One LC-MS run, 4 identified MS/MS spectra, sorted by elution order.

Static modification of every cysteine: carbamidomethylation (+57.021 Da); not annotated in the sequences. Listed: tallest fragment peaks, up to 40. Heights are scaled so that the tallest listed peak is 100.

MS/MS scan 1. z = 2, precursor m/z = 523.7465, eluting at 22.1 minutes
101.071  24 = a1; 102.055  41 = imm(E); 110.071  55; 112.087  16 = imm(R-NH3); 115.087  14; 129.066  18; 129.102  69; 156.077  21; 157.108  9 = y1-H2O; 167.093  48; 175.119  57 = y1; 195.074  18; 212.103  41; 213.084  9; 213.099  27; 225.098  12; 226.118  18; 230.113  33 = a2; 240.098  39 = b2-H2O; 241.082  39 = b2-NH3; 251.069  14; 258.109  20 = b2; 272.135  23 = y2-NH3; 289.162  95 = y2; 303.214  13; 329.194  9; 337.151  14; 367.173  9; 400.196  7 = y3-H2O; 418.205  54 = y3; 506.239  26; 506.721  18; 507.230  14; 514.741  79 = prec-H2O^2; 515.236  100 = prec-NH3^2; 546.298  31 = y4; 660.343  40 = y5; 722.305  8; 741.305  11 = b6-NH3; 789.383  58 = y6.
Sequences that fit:
#1 QEENKENR (0.99)
Share of listed intensity explained: 62%

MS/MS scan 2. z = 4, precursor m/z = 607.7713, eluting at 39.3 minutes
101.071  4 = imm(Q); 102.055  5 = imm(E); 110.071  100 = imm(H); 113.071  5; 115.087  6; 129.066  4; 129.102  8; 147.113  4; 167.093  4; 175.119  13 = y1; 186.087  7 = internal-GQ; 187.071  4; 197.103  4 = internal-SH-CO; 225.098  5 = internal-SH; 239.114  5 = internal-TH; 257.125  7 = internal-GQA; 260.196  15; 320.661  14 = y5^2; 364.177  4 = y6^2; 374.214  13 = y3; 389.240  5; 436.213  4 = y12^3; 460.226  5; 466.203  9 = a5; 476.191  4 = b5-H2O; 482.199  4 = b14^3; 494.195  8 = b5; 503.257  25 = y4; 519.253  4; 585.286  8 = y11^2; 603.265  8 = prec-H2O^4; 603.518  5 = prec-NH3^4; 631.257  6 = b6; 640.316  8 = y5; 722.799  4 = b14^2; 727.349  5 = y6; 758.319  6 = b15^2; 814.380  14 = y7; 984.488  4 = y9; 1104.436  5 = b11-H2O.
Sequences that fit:
#1 [Gln->pyro-Glu]-QSGTHHTESSSHGQAVSSHEQAR (0.99)
Share of listed intensity explained: 83%

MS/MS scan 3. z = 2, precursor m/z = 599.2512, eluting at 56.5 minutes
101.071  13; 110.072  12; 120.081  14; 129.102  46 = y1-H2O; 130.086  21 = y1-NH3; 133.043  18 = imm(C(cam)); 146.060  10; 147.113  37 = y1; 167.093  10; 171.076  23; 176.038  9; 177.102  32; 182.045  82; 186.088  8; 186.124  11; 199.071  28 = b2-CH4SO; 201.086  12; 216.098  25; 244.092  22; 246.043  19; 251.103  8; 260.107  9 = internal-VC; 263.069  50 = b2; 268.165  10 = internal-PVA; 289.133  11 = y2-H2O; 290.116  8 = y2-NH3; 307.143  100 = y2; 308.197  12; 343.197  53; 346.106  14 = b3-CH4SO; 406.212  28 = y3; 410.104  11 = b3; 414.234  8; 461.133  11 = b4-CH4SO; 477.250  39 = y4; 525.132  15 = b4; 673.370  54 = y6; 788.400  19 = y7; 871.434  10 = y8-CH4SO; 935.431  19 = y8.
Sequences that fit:
#1 DM[Oxidation]M[Oxidation]DPVAVCK (0.99)
Share of listed intensity explained: 59%

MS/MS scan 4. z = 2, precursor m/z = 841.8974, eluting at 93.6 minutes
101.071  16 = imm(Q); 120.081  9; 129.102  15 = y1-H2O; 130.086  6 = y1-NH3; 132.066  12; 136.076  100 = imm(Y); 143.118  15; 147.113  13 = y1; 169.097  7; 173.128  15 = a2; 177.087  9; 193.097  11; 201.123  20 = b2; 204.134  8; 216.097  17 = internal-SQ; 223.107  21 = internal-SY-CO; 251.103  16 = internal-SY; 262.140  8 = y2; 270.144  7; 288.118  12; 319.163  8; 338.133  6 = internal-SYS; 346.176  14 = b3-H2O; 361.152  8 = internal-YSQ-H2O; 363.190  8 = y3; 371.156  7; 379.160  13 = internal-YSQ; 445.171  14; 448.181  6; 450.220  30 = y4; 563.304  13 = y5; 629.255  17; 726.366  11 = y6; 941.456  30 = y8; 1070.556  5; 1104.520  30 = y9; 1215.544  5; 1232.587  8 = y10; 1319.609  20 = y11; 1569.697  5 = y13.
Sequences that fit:
#1 ISYSQYSQYLSTDK (0.99)
Share of listed intensity explained: 74%

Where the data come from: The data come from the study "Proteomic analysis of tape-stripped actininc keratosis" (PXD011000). The analysed material came from Homo sapiens. The study evaluates tape stripping of the stratum corneum as a non-invasive way to profile the skin proteome in actinic keratosis. Tape strips from lesional and normal skin of five patients were analysed by label-free LC-MS/MS, each in two technical replicate injections. The sample: material: skin stratum corneum (tape strip); clinical group: normal skin. Digested with trypsin. Spectra were acquired by HCD fragmentation; the instrument was Q Exactive.